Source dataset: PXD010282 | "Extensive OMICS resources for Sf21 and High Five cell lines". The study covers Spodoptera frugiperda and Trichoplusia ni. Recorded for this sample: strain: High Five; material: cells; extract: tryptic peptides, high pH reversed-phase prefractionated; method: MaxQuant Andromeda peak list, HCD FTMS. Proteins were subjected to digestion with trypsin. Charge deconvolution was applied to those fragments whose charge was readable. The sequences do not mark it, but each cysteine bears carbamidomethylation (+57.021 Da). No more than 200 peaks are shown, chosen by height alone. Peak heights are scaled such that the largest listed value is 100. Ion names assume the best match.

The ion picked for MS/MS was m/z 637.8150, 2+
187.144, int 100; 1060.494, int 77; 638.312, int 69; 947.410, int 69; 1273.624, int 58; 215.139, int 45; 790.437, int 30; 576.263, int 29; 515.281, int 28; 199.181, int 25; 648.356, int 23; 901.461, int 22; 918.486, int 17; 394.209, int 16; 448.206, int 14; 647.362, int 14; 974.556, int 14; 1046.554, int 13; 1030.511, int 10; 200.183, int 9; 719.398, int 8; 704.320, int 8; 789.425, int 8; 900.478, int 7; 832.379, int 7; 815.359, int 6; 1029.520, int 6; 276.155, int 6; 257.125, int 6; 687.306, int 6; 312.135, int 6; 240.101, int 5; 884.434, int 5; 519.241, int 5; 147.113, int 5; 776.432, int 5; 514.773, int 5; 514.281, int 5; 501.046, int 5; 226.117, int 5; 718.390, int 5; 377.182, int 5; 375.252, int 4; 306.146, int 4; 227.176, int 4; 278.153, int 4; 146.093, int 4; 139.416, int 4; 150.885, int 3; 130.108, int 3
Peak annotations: 147.113 = y1+, 187.144 = a2+, 199.181 = int(LL-CO), 200.183 = int(LL-CO) M+1, 215.139 = b2+, 227.176 = int(LL), 257.125 = int(QQ), 276.155 = y2+, 448.206 = y4+, 519.241 = y5+, 576.263 = y6+, 704.320 = y7+, 815.359 = y8-NH3+, 832.379 = y8+, 947.410 = y9+, 1060.494 = y10+
Candidate sequences:
1. TLLDQQGAGDEK (0.99)
Modifications: none
Formula: C52H87N15O22
Precursor mass error: +0.3 ppm
Share of listed intensity explained: 49%
Cleavages seen: 9 of 11
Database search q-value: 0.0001
Organism: Trichoplusia ni
Neutral mass: 1273.615 Da